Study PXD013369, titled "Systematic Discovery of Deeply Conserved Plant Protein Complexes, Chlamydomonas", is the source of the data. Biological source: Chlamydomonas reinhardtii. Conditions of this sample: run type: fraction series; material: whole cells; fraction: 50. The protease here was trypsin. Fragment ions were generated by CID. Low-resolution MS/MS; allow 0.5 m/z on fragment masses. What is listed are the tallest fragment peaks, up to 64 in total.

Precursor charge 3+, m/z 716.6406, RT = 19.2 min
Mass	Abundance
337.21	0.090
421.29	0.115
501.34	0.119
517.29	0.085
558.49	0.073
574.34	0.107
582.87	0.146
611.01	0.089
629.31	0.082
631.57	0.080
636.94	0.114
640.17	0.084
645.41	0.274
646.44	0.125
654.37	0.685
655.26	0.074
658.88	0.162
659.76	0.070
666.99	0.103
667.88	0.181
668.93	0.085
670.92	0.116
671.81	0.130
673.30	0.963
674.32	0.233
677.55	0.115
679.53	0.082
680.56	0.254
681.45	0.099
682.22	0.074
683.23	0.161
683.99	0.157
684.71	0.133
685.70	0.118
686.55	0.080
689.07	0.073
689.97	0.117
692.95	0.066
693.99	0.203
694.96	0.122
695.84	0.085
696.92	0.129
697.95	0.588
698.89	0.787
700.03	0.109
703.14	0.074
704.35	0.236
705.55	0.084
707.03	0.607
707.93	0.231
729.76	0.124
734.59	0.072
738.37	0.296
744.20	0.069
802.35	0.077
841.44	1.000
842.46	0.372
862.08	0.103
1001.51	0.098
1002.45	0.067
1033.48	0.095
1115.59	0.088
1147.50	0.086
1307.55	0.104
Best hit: VHSVSDM(+15.99)ASAGGDDVAADDVDV
Reliability: uncertain, 60%
Measured neutral mass: 2146.900 Da
Marked peaks: 501.34: b10²⁺ | 558.49: b12²⁺ | 673.30: b14²⁺ | 704.35: y7 | 744.20: a7 | 1001.51: b10 | 1002.45: b10+i | 1033.48: y10 | 1115.59: b12 | 1147.50: y12